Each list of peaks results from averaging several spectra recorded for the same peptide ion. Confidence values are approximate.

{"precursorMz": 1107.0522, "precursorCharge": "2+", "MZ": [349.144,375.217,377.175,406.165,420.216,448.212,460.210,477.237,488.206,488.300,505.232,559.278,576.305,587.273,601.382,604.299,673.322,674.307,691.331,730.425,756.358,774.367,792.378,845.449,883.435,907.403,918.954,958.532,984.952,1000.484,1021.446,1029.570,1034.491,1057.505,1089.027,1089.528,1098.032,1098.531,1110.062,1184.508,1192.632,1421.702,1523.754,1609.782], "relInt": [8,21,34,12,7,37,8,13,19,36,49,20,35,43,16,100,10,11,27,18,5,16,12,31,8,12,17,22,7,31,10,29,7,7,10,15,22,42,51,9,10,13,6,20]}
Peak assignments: 375.217 y3, 488.300 y4, 601.382 y5, 730.425 y6, 845.449 y7, 958.532 y8, 1029.570 y9, 1192.632 y10, 1421.702 y12, 1609.782 y14, 883.435 y16²⁺, 918.954 y17²⁺, 1000.484 y18²⁺, 1057.505 y19²⁺, 377.175 b3, 448.212 b4, 505.232 b5, 604.299 b6, 691.331 b7, 792.378 b8, 907.403 b9, 1021.446 b10, 1184.508 b11, 488.206 b5-NH3, 587.273 b6-NH3, 673.322 b7-H2O, 674.307 b7-NH3, 774.367 b8-H2O, 420.216 a4, 477.237 a5, 576.305 a6, 1098.032 precursor-H2O²⁺, 1098.531 precursor-NH3²⁺, 349.144 internal-NYA, 406.165 internal-NYAG
Best candidate: VNYAGVSTN(+0.98)NYALDEILEVK
Chance of being right: 0.85
Could also be: VNYAGVSTNN(+0.98)YALDEILEVK [0.10]
These differ only in where the modification sits.
Modified residues: deamidation on N9 | Monoisotopic mass: 2212.0899 Da | Stretches of unproven order: E18-K20

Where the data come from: Species: Zea mays. Which fragmentation method? CID.